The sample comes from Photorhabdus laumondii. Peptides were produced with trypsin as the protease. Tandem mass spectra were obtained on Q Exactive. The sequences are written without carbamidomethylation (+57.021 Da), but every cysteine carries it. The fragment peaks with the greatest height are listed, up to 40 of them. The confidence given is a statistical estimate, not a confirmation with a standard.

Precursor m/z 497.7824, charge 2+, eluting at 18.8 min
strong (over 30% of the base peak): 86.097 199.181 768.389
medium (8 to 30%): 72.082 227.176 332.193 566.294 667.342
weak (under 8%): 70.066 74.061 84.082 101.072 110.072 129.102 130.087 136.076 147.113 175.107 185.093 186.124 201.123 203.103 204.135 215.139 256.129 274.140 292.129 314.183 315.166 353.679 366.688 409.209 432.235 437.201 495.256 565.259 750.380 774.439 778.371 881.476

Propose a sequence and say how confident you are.
IITTAYQGK (prob. 99%)

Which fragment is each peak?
{"147.113": "y1", "204.135": "y2", "332.193": "y3", "495.256": "y4", "566.294": "y5", "667.342": "y6", "768.389": "y7", "881.476": "y8", "227.176": "b2", "129.102": "y1-H2O", "130.087": "y1-NH3", "186.124": "y2-H2O", "314.183": "y3-H2O", "315.166": "y3-NH3", "750.380": "y7-H2O", "432.235": "y8-H2O++", "199.181": "a2", "175.107": "internal TT-CO", "185.093": "internal TT-H2O", "203.103": "internal TT", "215.139": "internal IT", "256.129": "internal TTA-H2O", "274.140": "internal TTA", "292.129": "internal YQ", "437.201": "internal TTAY", "74.061": "immonium T", "84.082": "immonium K-NH3", "86.097": "immonium L/I", "101.072": "immonium Q", "136.076": "immonium Y"}

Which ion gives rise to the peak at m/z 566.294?
Assignment for m/z 566.294: y5, i.e. the last 5 residues (AYQGK), charge 1+.

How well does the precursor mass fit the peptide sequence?
Calculated m/z: 497.7820; error: +0.8 ppm.

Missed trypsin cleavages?
Missed cleavages: none.

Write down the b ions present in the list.
b2.